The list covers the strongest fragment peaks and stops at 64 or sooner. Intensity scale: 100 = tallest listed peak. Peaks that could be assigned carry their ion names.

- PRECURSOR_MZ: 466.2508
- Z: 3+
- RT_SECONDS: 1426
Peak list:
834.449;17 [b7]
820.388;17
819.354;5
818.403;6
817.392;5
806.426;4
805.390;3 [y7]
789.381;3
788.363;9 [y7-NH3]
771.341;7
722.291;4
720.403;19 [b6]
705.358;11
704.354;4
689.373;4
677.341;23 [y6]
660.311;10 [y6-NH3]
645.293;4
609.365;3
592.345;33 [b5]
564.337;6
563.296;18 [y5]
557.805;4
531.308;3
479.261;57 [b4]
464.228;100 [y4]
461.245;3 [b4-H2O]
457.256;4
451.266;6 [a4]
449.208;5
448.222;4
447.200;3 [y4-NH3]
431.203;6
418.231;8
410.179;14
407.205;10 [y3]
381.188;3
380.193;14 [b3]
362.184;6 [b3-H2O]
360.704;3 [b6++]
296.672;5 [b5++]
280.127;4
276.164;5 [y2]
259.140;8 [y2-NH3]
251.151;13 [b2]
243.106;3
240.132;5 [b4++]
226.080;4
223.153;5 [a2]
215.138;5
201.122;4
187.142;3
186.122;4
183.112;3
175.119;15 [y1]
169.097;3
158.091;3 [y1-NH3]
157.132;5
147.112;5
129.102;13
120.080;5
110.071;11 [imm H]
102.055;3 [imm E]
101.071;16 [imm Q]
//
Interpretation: HLEVLQNVGMTR
Probability correct: 99%
PTMs: none | Theoretical neutral mass: 1395.7293 Da | Precursor error: +0.9 ppm | Intensity explained: 68% | Backbone bonds with an ion: 10 of 11 | From protein: Saccharopine dehydrogenase (Amuc_0148, B2ULU8)

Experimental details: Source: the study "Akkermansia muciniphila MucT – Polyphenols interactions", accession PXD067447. The sample was prepared from Akkermansia muciniphila ATCC BAA-835. The sample: strain: MucT (ATCC BAA-835); material: cells; medium: basal medium; treatment: vehicle control; time: 12 h. Protease for the digest: trypsin. Acquisition details: instrument Orbitrap Exploris 480, fragmentation HCD.